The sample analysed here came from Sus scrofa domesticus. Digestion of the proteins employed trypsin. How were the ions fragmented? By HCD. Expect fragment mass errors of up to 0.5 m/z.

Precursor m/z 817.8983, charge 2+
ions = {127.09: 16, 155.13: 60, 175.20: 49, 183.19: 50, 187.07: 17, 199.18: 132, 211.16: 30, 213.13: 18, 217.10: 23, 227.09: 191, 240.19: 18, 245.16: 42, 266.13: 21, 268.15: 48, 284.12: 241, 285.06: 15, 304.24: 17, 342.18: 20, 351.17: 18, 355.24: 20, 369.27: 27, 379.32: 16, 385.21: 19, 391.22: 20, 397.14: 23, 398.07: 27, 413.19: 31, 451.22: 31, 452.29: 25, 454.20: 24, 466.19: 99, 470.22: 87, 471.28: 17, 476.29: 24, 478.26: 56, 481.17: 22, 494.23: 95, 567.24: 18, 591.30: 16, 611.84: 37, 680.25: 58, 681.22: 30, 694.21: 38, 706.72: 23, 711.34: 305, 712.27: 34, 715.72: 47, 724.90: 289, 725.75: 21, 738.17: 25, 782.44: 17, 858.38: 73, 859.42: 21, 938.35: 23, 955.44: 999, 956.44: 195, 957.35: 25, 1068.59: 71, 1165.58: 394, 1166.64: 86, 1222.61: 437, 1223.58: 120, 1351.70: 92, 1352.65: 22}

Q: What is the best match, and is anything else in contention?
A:
- ADPEGPLPFPYFER - high

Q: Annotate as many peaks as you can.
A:
175.20 → y_1
187.07 → b_2
266.13 → b_3-H2O
284.12 → b_3
304.24 → y_2
385.21 → a_4
413.19 → b_4
451.22 → y_3
470.22 → b_5
471.28 → b_5 isotope
478.26 → y_7++
567.24 → b_6
611.84 → y_10++
680.25 → b_7
681.22 → b_7 isotope
711.34 → y_5
712.27 → y_5 isotope
724.90 → y_12++
858.38 → y_6
859.42 → y_6 isotope
938.35 → y_7-NH3
955.44 → y_7
956.44 → y_7 isotope
1068.59 → y_8
1165.58 → y_9
1166.64 → y_9 isotope
1222.61 → y_10
1223.58 → y_10 isotope
1351.70 → y_11
1352.65 → y_11 isotope

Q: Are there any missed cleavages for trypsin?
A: Count: 0.